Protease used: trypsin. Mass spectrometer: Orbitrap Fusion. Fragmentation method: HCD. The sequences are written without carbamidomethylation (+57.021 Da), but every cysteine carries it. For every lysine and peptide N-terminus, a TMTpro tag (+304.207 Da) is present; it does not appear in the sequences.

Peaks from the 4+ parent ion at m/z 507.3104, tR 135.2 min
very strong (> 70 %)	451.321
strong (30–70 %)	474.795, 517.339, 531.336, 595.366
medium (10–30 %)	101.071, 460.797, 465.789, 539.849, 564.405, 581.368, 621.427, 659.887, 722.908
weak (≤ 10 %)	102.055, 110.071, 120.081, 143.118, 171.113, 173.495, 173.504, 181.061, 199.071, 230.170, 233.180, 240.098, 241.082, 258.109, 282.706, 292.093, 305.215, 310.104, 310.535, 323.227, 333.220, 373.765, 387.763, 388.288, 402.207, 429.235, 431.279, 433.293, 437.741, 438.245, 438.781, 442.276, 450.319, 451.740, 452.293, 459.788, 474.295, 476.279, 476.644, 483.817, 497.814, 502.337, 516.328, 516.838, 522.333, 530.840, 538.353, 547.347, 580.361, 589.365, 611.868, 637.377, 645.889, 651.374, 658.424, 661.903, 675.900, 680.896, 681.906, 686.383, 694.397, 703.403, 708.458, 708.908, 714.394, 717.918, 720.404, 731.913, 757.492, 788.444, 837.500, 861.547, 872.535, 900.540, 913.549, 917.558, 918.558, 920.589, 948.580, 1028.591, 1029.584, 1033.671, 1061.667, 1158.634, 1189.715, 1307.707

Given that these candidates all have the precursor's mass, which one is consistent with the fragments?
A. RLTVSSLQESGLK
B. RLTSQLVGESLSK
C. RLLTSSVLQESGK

(A)
Matching the b and y ions to the spectrum gives 18 for A, 4 for B and 5 for C.

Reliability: 0.99
Labelled peaks:
- y1, 451.321
- y2, 564.405
- y2++, 282.706
- y3, 621.427
- y4, 708.458
- y5, 837.500
- b4++, 387.763
- b5, 861.547
- b5++, 431.279
- b6, 948.580
- b6++, 474.795
- b7, 1061.667
- b7++, 531.336
- b8, 1189.715
- b8++, 595.366
- b9++, 659.887
- b10++, 703.403
- b11++, 731.913
- y11-H2O++, 717.918
- b3-NH3, 658.424
- b4-NH3, 757.492
- b6-H2O++, 465.789
- b7-H2O++, 522.333
- b9-NH3++, 651.374
- b10-H2O++, 694.397
- b11-H2O++, 722.908
- a6, 920.589
- a7, 1033.671
- GL-CO internal, 143.118
- GL internal, 171.113
- QE-H2O internal, 240.098
- QE internal, 258.109
- imm(Q), 101.071
- imm(E), 102.055
- cleaved tag, 305.215